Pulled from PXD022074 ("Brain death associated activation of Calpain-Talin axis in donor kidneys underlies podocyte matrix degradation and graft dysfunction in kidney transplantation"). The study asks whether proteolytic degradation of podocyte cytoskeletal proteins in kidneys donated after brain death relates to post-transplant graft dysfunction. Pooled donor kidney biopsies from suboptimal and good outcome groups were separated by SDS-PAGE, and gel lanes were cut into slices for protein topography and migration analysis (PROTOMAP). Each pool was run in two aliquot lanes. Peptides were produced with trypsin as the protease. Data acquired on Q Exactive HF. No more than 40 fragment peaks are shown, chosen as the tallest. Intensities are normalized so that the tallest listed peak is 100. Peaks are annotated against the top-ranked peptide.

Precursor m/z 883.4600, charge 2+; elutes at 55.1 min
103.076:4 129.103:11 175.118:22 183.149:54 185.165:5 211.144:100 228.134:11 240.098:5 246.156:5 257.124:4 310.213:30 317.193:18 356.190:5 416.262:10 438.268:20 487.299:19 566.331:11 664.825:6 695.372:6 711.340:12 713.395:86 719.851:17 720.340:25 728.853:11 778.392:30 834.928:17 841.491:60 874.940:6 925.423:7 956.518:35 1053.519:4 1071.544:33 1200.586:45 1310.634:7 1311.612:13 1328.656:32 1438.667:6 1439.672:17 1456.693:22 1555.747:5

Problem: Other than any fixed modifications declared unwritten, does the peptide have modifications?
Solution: None to report.

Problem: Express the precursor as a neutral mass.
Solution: 1764.905 Da [(m/z − 1.00728) × 2].

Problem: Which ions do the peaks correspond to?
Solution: y1 +R = 175.118, y2 +A = 246.156, y3 +A = 317.193, y4 +V = 416.262, y5 +A = 487.299, y7 +PE = 713.395, y8 +K = 841.491, y9 +D = 956.518, y10 +D = 1071.544, y11 +E = 1200.586, y12 +Q = 1328.656, y12++ = 664.825, y13 +Q = 1456.693, y13++ = 728.853, y14++ +V = 778.392, y15++ +L = 834.928, b2 +PL = 211.144, b3 +V = 310.213, b4 +Q = 438.268, b5 +Q = 566.331, b6 +E = 695.372, b8 +DD = 925.423, b9 +K = 1053.519, y12-H2O = 1310.634, y12-NH3 = 1311.612, y13-NH3 = 1439.672, y13-H2O++ = 719.851, y13-NH3++ = 720.340, a2 = 183.149, precursor-NH3++ = 874.940, int VQ = 228.134, int QQ = 257.124, int VQQ = 356.190

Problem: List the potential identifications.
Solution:
1) PLVQQEDDKPEAVAAR - 0.99

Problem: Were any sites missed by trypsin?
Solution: Count: 0.

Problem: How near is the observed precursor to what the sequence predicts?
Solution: The error is +2.7 ppm relative to the theoretical m/z of 883.4576.